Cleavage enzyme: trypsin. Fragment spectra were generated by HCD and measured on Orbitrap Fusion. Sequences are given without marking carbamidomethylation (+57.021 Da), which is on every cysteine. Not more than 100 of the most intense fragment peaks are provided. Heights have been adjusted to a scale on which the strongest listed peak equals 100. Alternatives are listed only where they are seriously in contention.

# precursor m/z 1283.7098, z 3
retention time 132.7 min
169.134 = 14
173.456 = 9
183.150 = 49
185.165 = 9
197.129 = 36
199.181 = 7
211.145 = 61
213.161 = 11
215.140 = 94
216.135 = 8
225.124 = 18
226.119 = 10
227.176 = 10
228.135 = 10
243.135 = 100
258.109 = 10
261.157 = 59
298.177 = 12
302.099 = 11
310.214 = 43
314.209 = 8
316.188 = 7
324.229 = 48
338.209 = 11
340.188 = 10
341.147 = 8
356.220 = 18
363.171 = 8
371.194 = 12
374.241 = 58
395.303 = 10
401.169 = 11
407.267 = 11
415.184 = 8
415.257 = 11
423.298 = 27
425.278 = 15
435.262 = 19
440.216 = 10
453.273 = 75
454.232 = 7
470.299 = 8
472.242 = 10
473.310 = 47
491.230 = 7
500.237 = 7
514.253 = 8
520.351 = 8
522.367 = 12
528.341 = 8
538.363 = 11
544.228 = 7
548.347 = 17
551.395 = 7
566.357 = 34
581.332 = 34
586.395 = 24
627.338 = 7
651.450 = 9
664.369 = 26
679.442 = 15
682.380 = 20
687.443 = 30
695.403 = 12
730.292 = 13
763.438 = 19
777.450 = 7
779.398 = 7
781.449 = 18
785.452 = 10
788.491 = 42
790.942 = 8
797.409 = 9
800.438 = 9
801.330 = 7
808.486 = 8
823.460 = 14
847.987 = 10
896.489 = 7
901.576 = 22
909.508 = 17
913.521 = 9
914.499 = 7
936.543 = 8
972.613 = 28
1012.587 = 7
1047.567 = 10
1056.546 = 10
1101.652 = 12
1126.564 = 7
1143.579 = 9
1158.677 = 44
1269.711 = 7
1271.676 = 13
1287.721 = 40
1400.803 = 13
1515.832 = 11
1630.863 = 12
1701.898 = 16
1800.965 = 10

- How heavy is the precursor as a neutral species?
  Neutral mass = 3 × (m/z − 1.00728) = 3848.108 Da.

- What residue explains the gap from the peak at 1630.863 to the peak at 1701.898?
  Gap of 71.035 observed, consistent with residue mass 71.037 for alanine (A).

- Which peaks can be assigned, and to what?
  261.16 (y_2), 374.24 (y_3), 473.31 (y_4), 586.40 (y_5), 687.44 (y_6), 788.49 (y_7), 901.58 (y_8), 972.61 (y_9), 1101.65 (y_10), 1158.68 (y_11), 1287.72 (y_12), 1400.80 (y_13), 1515.83 (y_14), 1630.86 (y_15), 1701.90 (y_16), 1800.97 (y_17), 243.14 (b_2), 356.22 (b_3), 453.27 (b_4), 566.36 (b_5), 679.44 (b_6), 808.49 (b_7), 936.54 (b_8), 1269.71 (y_12-H2O), 225.12 (b_2-H2O), 338.21 (b_3-H2O), 435.26 (b_4-H2O), 548.35 (b_5-H2O), 215.14 (a_2), 425.28 (a_4), 538.36 (a_5), 651.45 (a_6), 169.13 (int PV-CO), 183.15 (int LP-CO), 185.17 (int VL-CO), 197.13 (int PV), 199.18 (int LL-CO), 211.15 (int LP), 213.16 (int VL), 216.14 (int SK), 227.18 (int LL), 228.14 (int VQ), 258.11 (int EQ), 298.18 (int LTT-H2O), 302.10 (int ADD), 310.21 (int PVL), 314.21 (int TLV), 316.19 (int LTT), 324.23 (int LLP), 363.17 (int M(ox)SK), 371.19 (int LEQ), 401.17 (int VADD), 415.18 (int ADDI), 415.26 (int TTLV), 423.30 (int PVLI), 472.24 (int LEQT), 491.23 (int QM(ox)SK), 522.37 (int PVLIV), 581.33 (int PLLEQ), 682.38 (int PLLEQT)

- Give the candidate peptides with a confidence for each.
  1. ELLPLLEQTVQM(ox)SKPVLIVADDIEGEALTTLVINK (confident)

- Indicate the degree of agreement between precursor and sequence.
  A theoretical m/z of 1283.7109 puts the error at -0.8 ppm.

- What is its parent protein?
  Chaperonin GroEL (groEL, Q8R5X7), residues 230 to 264.

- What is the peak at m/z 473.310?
  The m/z 473.310 peak is y_4, meaning the last 4 residues (VINK), charge 1+.